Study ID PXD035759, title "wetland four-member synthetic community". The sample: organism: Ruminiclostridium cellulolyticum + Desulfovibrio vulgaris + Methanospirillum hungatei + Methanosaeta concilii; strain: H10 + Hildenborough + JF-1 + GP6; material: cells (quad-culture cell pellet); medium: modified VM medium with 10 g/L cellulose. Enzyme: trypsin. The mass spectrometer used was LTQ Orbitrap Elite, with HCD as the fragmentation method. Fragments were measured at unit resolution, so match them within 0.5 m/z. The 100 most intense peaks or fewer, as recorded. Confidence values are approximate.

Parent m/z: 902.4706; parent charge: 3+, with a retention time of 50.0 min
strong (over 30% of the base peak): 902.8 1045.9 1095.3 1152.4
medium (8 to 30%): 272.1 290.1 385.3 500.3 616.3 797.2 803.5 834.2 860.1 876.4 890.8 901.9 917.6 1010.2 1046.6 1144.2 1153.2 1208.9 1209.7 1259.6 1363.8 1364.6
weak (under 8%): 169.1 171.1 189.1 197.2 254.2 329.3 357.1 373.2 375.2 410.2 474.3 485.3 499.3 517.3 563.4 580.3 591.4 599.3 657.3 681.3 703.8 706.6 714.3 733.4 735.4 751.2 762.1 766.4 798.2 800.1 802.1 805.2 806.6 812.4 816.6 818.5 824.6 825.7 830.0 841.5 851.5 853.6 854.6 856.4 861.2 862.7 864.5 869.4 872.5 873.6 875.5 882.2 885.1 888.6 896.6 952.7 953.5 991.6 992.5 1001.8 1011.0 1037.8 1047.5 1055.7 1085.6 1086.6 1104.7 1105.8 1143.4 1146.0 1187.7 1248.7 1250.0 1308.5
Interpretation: TSTINVANADINKDGSIDAVDFALLK
Estimated confidence: near certain
Lower-ranked matches: none
Mods: none
Molecular formula: C117H193N31O42
Theoretical neutral mass: 2704.3919 Da
Mass error: -0.7 ppm
Bonds covered: 15 of 25
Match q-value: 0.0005
Organism: Ruminiclostridium cellulolyticum
Order not fixed by the main ion series: T1-S2, N8-A9, N12-K13, G15-S16, I17-D18, A19-D21, F22-A23, L24-K26
Fragment ions: y3 at 373.2, y5 at 591.4, y8 at 876.4, y10 at 1104.7, y12 at 1248.7, y13 at 1363.8, y15^2 at 803.5, y16^2 at 860.1, y17^2 at 917.6, y19^2 at 1010.2, y20^2 at 1045.9, y21^2 at 1095.3, y22^2 at 1152.4, y23^2 at 1208.9, y24^2 at 1259.6, b2 at 189.1, b3 at 290.1, b5 at 517.3, b6 at 616.3, b9 at 872.5, b2-18 at 171.1, b3-18 at 272.1, b4-18 at 385.3, b5-17 at 500.3, y10 iso1 at 1105.8, y13 iso1 at 1364.6